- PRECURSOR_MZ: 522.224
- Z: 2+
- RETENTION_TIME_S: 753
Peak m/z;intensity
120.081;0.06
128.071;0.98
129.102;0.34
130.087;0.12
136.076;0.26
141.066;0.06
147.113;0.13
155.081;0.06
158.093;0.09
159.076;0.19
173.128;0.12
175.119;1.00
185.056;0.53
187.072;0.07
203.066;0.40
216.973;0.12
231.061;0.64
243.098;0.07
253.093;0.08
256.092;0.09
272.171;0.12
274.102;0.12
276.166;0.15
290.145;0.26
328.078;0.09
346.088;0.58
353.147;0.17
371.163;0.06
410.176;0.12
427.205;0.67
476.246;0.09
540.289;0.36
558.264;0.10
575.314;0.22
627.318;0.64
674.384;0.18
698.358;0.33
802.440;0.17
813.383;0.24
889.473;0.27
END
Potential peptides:
1. DDDASIHDR (99%)
Formula: C40H62N14O19 | Protein: Protein timeless homolog (Timeless, Q9R1X4) | Position in protein: 180-188 | Protein's organism: Mus musculus | Cleavage: one end was not made by the enzyme | Residues whose order the peaks leave open: none
Interpreted peaks:
int. AS-18: 141.066
y1-17: 158.093
int. AS: 159.076
y1: 175.119
int. DA: 187.072
a2: 203.066
b2: 231.061
int. HD: 253.093
int. DAS-18: 256.092
int. DAS: 274.102
y2: 290.145
b3-18: 328.078
b3: 346.088
y3-17: 410.176
y3: 427.205
y4: 540.289
y5: 627.318
y6: 698.358
y7: 813.383

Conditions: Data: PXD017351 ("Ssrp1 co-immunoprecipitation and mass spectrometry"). Derived from Mus musculus. Sample details: strain: E14 embryonic stem cells; material: cells; treatment: bait: 3HA-Ssrp1; extract: anti-HA immunoprecipitation. Digestion was done with trypsin. Acquired on Q Exactive with HCD.